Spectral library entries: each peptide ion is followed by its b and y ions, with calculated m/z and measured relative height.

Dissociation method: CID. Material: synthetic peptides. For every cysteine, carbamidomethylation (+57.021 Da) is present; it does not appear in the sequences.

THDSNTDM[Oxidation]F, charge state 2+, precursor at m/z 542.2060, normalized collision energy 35
(166.09,21) y1; (239.11,8) b2; (313.12,54) y2;
(354.14,4) b3; (386.15,6) b7++; (428.15,33) y3;
(441.17,15) b4; (459.67,98) b8++; (529.20,15) y4;
(555.22,23) b5; (643.24,4) y5; (656.26,27) b6;
(771.29,71) b7; (845.30,6) y7; (918.33,100) b8

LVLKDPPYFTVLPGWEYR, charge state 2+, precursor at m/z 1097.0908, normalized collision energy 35
(326.24,1) b3; (338.18,3) y2; (454.34,3) b4;
(569.37,33) b5; (653.30,2) y4; (710.33,2) y5;
(807.38,43) y6; (812.91,44) y13++; (863.98,1) b15++;
(870.43,2) y14++; (920.46,15) y7; (926.53,10) b8;
(934.47,13) y15++; (991.01,14) y16++; (1010.03,2) b17++;
(1019.53,3) y8; (1040.55,4) y17++; (1073.60,6) b9;
(1120.58,12) y9; (1174.65,5) b10; (1267.65,5) y10;
(1273.72,7) b11; (1386.80,27) b12; (1430.71,3) y11;
(1527.76,9) y12; (1540.88,1) b14; (1624.82,100) y13;
(1739.84,17) y14; (1856.00,3) b16; (1867.94,2) y15

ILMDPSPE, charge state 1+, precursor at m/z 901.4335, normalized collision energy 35
(332.15,7) y3; (358.22,1) b3; (429.20,80) y4;
(473.24,24) b4; (544.22,36) y5; (570.30,11) b5;
(657.33,100) b6; (675.27,25) y6; (754.38,7) b7;
(788.35,4) y7

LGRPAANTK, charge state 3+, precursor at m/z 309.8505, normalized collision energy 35
(248.16,2) y2; (283.67,3) b6++; (301.17,4) y6++;
(362.20,2) y3; (379.22,6) y7++; (391.22,1) b8++;
(407.73,100) y8++; (433.24,2) y4

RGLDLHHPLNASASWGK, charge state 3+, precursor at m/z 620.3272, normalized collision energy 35
(204.13,3) y2; (274.64,3) y5++; (327.21,2) b3;
(346.70,3) b6++; (390.21,5) y3; (415.23,55) b7++;
(442.24,64) b4; (463.75,3) b8++; (477.25,5) y4;
(515.77,36) y10++; (520.29,15) b9++; (548.28,4) y5;
(555.32,8) b5; (577.31,10) b10++; (584.30,36) y11++;
(612.83,6) b11++; (635.31,8) y6; (652.83,3) y12++;
(656.35,3) b12++; (691.87,4) b13++; (692.38,100) b6;
(706.35,7) y7; (709.37,62) y13++; (735.38,8) b14++;
(766.88,1) y14++; (820.39,27) y8; (823.43,2) y15++;
(828.42,3) b15++; (829.44,50) b7; (851.94,5) y16++;
(856.93,12) b16++; (933.48,8) y9; (1030.53,99) y10;
(1167.59,7) y11

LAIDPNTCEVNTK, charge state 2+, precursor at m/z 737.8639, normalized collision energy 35
(248.16,2) y2; (298.21,5) b3; (362.20,9) y3;
(413.24,28) b4; (426.20,2) y7++; (461.27,5) y4;
(531.75,74) y9++; (589.26,26) y10++; (590.31,4) y5;
(624.34,2) b6; (645.80,40) y11++; (681.32,5) y12++;
(725.38,3) b7; (750.35,7) y6; (851.39,6) y7;
(885.41,2) b8; (965.44,5) y8; (1014.46,3) b9;
(1062.49,100) y9; (1113.52,8) b10; (1177.52,42) y10;
(1227.57,3) b11; (1290.60,6) y11; (1328.62,2) b12